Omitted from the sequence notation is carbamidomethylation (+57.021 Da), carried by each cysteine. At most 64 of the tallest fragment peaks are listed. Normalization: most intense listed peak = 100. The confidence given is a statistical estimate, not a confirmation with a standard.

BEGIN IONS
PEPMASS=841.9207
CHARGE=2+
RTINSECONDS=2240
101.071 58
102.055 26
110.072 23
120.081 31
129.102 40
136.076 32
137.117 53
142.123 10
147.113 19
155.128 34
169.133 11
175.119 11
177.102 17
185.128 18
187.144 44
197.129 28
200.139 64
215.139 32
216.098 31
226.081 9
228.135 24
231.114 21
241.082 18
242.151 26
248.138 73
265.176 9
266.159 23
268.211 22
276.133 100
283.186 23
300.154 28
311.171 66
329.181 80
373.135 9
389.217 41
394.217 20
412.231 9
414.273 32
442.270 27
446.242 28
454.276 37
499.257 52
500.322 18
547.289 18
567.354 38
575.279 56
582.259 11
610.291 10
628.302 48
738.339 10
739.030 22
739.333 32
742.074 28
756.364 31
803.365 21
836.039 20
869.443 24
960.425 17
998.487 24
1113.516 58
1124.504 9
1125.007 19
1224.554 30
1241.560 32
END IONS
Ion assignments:
ion	m/z
y(1) +K[Label:13C(6)15N(2)]	155.128
y(2) +Q	283.186
y(3) +E	412.231
y(4) +S	499.257
y(5) +E	628.302
y(6) +Q	756.364
y(7) +L	869.443
y(8) +E	998.487
y(9) +D	1113.516
y(10) +Q	1241.560
b(2) +LT	215.139
b(3) +N	329.181
b(4) +L	442.270
y(1)-H2O	137.117
y(2)-H2O	265.176
y(2)-NH3	266.159
y(3)-H2O	394.217
y(5)-H2O	610.291
y(6)-H2O	738.339
y(6)-NH3	739.333
y(10)-NH3	1224.554
b(2)-H2O	197.129
b(3)-H2O	311.171
a(2)	187.144
a(4)	414.273
internal QDE	373.135
immonium Q	101.071
immonium E	102.055
Rank 1: LTNLQDELQESEQK[Label:13C(6)15N(2)]
Assignment confidence: 99%
Calculated monoisotopic mass: 1681.8250 Da
Share of listed intensity explained: 48%
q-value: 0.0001
Protein's organism: Homo sapiens
Measured neutral mass: 1681.827 Da
Order taken from the database: L1-T2

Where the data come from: In terms of species, the sample is from Homo sapiens. The sample: strain: HEK293T; material: nuclear extract pull-down; extract: mononucleosome pull-down, in-gel digest; bait: H2AK119ub1 mononucleosome and unmodified H2A mononucleosome mixed. Protease used: trypsin. The instrument in this experiment was Q Exactive; ions were fragmented by HCD.